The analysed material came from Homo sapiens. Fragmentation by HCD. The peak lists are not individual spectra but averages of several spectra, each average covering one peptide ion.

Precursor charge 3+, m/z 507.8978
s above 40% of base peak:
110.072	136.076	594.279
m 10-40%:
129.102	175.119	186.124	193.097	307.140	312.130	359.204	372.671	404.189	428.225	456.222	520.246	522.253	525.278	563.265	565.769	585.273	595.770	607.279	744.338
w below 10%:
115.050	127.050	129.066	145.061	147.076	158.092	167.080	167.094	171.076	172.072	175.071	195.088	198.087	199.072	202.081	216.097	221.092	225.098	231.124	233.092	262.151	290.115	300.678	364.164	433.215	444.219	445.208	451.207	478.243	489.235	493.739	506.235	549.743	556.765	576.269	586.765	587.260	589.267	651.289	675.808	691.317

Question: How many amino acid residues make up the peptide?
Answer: It contains 18 residues.

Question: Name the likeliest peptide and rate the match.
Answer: GGGYGSGGGKHSSGGGSR (confident)

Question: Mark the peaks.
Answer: y1 175.119, y2 262.151, y5 433.215, y6 520.246, y7 607.279, y8 744.338, y8++ 372.671, y11++ 493.739, y12++ 522.253, y13++ 565.769, y14++ 594.279, y15++ 675.808, b2 115.050, b3 172.072, y1-NH3 158.092, y7-H2O 589.267, y8-NH3++ 364.164, y10-H2O++ 456.222, y13-H2O++ 556.765, y14-H2O++ 585.273, GS-H2O internal 127.050, GS internal 145.061, SS-CO internal 147.076, SS internal 175.071, GK internal 186.124, GY-CO internal 193.097, GSG internal 202.081, GY internal 221.092, HS internal 225.098, HSS internal 312.130, immonium H 110.072, immonium Y 136.076